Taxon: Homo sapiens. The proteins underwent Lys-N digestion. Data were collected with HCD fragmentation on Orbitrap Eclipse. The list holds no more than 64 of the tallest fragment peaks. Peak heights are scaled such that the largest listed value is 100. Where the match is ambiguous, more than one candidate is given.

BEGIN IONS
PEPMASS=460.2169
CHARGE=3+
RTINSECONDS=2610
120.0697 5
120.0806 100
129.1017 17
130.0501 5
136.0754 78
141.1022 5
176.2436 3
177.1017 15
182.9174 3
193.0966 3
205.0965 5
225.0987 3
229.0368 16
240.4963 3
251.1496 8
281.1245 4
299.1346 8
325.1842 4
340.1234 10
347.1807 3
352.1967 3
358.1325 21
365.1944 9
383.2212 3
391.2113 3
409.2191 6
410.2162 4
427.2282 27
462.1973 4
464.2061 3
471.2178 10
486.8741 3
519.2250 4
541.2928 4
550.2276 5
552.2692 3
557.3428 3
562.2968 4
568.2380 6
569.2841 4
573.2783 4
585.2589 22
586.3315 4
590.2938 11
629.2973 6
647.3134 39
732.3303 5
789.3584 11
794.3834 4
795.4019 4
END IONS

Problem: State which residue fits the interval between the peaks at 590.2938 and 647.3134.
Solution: The gap equals 57.0196 and corresponds to glycine (G), which has a residue mass of 57.0215.

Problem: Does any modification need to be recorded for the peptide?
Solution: No.

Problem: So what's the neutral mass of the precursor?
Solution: The calculation (m/z − 1.00728) × 3 returns 1377.629 Da.

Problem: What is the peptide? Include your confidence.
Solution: KGPSGYGFNLHSD (almost certain)

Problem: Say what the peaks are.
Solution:
imm(F) 120.0806
imm(Y) 136.0754
internal GF-CO 177.1017
internal GF 205.0965
internal HS 225.0987
internal LH 251.1496
internal GPSG 299.1346
y3-H2O+ 340.1234
b4-H2O+ 352.1967
y3+ 358.1325
internal NLH 365.1944
b5-H2O+ 409.2191
b5+ 427.2282
internal PSGYG 462.1973
y4+ 471.2178
a6+ 562.2968
y5-NH3+ 568.2380
y5+ 585.2589
b6+ 590.2938
b7-H2O+ 629.2973
b7+ 647.3134
y6+ 732.3303
y7+ 789.3584
b8+ 794.3834

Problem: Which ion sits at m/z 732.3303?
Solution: For m/z 732.3303, the assignment is y6+: the last 6 residues (FNLHSD), charge 1+.